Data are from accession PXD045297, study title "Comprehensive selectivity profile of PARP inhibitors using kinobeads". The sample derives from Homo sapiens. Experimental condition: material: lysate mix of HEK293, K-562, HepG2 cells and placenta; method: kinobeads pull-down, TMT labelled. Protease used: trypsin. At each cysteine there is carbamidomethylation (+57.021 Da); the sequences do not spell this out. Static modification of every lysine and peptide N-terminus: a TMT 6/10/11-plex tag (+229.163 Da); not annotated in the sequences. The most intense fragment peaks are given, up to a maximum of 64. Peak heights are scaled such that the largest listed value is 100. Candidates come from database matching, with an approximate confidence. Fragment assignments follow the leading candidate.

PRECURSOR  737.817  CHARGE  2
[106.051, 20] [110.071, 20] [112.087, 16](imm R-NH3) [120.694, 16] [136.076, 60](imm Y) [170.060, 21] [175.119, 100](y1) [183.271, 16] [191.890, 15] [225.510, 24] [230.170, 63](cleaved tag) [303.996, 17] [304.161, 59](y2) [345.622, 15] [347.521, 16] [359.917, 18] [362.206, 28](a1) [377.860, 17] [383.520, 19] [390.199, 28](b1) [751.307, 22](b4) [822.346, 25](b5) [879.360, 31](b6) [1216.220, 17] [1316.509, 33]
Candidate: CSCNAGYEER
Match probability: 0.99
Calculated mass: 1473.6180 Da; Bonds covered: 6 of 9; From protein: Ephrin type-A receptor 3 (EPHA3, P29320); Residues: 257-266; Measured neutral mass: 1473.619 Da